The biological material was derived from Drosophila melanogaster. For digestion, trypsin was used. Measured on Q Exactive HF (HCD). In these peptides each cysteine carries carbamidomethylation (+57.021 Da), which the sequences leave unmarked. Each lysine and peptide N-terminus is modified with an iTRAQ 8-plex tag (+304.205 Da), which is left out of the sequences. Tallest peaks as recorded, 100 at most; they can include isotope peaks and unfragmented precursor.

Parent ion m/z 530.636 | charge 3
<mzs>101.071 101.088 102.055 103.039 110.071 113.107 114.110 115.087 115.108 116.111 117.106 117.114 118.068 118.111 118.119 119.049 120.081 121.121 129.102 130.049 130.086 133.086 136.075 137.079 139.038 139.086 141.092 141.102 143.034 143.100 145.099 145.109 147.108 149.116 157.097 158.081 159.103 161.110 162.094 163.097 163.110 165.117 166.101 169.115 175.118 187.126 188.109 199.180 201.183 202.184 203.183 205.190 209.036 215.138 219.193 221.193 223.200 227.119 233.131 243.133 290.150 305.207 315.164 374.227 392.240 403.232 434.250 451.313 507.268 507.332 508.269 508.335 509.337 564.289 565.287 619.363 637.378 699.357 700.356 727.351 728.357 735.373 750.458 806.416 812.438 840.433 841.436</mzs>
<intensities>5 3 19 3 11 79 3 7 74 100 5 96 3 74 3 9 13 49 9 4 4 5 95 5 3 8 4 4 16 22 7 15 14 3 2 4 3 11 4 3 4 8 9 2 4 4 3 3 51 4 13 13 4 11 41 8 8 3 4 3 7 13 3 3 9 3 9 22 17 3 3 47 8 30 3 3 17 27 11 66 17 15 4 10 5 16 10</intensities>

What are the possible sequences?
SDGYILEGK, 0.99

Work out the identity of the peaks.
* 102.055 = imm(E)
* 113.107 = reporter ion
* 114.110 = reporter ion
* 115.108 = reporter ion
* 116.111 = reporter ion
* 117.106 = reporter ion
* 117.114 = reporter ion
* 118.111 = reporter ion
* 118.119 = reporter ion
* 121.121 = reporter ion
* 136.075 = imm(Y)
* 137.079 = imm(Y) isotope
* 215.138 = int. LE-CO
* 243.133 = int. LE
* 392.240 = b1
* 451.313 = y1
* 507.268 = b2
* 508.269 = b2 isotope
* 508.335 = y2
* 509.337 = y2 isotope
* 564.289 = b3
* 565.287 = b3 isotope
* 619.363 = y3-H2O
* 637.378 = y3
* 699.357 = a4
* 700.356 = a4 isotope
* 727.351 = b4
* 728.357 = b4 isotope
* 750.458 = y4
* 812.438 = a5
* 840.433 = b5
* 841.436 = b5 isotope

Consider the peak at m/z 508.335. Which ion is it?
Ion: y2. m/z: 508.335. Corresponds to the last 2 residues (GK), charge 1+.

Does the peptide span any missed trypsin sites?
Missed sites: 0.

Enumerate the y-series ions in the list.
y1, y2, y3 and y4.

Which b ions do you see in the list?
b1, b2, b3, b4 and b5.